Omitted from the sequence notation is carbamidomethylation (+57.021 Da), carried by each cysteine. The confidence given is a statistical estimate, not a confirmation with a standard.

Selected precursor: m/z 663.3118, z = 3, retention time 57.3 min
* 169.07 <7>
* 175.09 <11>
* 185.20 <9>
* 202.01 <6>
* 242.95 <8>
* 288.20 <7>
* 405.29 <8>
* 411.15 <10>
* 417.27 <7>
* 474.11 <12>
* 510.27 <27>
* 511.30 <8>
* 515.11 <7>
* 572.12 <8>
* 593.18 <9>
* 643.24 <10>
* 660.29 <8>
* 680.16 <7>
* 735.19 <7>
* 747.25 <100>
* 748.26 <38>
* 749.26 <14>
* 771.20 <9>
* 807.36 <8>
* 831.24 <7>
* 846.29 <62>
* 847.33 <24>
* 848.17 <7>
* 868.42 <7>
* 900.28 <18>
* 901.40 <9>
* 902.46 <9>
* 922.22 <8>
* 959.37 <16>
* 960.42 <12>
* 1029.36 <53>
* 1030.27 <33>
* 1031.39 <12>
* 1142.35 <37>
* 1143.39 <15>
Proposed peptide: HCIVTCEELVSNEEIR
Confidence: 99%
Modified residues: only the fixed ones
Elemental formula: C81H134N24O30S2
Monoisotopic mass: 1986.9139 Da
Bond coverage: 11 of 15
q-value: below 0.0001
Precursor neutral mass: 1986.914 Da
Ion assignments:
ion	m/z
y1	175.09
y2	288.20
y3	417.27
y5	660.29
y6	747.25
y7	846.29
y8	959.37
b3	411.15
b4	510.27
b6	771.20
b7	900.28
b8	1029.36
b8++	515.11
b9	1142.35
b9++	572.12
y5-NH3	643.24
y11-H2O++	680.16
b5-H2O	593.18
b4 iso1	511.30
y6 iso1	748.26
y7 iso1	847.33
b7 iso1	901.40
y8 iso1	960.42
b8 iso1	1030.27
b9 iso1	1143.39

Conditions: The biological material was derived from Filifactor alocis. The sample: material: cells; medium: fastidious anaerobe agar; time: 3 days; extract: tryptic digest (PreOmics iST). Proteolysis was carried out with trypsin. The instrument in this experiment was Orbitrap Fusion; ions were fragmented by HCD. Fragment m/z values are accurate only to about 0.5.